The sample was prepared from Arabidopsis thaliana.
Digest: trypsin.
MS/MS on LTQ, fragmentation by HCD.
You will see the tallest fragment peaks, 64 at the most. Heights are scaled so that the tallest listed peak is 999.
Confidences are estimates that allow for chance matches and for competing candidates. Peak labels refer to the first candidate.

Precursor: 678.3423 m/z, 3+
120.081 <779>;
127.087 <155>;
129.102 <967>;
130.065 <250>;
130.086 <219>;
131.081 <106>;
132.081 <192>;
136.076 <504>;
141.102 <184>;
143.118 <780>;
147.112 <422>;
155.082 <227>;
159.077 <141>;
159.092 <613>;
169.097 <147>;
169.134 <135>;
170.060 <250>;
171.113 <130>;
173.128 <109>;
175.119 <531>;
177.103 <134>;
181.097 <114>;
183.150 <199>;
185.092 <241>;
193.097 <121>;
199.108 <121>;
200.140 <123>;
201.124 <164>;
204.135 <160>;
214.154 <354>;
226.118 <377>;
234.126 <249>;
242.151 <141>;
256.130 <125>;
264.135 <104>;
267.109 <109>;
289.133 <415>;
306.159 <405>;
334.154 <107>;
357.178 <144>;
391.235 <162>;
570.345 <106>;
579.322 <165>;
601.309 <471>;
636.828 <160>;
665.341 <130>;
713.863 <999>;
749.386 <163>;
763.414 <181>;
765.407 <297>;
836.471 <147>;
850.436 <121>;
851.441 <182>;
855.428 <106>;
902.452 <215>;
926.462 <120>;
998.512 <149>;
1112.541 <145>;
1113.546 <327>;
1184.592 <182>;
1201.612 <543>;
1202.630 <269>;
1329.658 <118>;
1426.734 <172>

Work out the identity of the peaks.
175.119 (y1) | 579.322 (y4) | 765.407 (y5) | 902.452 (y6) | 1201.612 (y9) | 601.309 (y9^2+) | 636.828 (y10^2+) | 1329.658 (y11) | 665.341 (y11^2+) | 1426.734 (y12) | 713.863 (y12^2+) | 749.386 (y13^2+) | 850.436 (y15^2+) | 334.154 (b2) | 1184.592 (y9-NH3) | 1113.546 (b11-H2O) | 306.159 (a2) | 127.087 (int PG-CO) | 141.102 (int AP-CO) | 155.082 (int PG) | 169.097 (int AP) | 171.113 (int PT-CO) | 181.097 (int PT-H2O) | 199.108 (int PT) | 214.154 (int QI-CO) | 226.118 (int APG) | 242.151 (int QI) | 120.081 (immonium F) | 136.076 (immonium Y) | 159.092 (immonium W)

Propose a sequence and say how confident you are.
WFTTAPGAPTTHWYQIR
Probability: 99%

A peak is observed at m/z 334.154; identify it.
Peak m/z 334.154 -> b2: the first 2 residues (WF), charge 1+.

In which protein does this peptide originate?
Probable histone-arginine methyltransferase 1.4 (PRMT14, A3KPF2), residues 407 to 423 (other genes whose proteins hold it: 1).